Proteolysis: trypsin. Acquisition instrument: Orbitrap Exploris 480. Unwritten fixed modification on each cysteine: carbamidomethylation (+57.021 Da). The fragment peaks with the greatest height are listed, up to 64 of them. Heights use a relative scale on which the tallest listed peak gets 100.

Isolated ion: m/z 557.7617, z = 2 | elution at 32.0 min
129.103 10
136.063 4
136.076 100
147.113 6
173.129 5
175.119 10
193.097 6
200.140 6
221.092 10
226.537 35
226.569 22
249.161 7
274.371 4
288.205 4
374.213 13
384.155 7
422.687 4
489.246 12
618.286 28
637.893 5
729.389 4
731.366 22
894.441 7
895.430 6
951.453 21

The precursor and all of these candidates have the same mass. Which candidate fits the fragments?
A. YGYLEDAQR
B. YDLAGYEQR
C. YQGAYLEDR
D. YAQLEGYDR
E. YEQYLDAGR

Choice A (YGYLEDAQR). Count the b and y ions that match: 9 for A, 2 for B, 2 for C, 2 for D and 2 for E.

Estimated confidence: 0.99
Labelled peaks: 136.08 (imm. Y), 175.12 (y1), 193.10 (a2), 221.09 (b2), 374.21 (y3), 384.16 (b3), 489.25 (y4), 618.29 (y5), 731.37 (y6), 894.44 (y7), 951.45 (y8)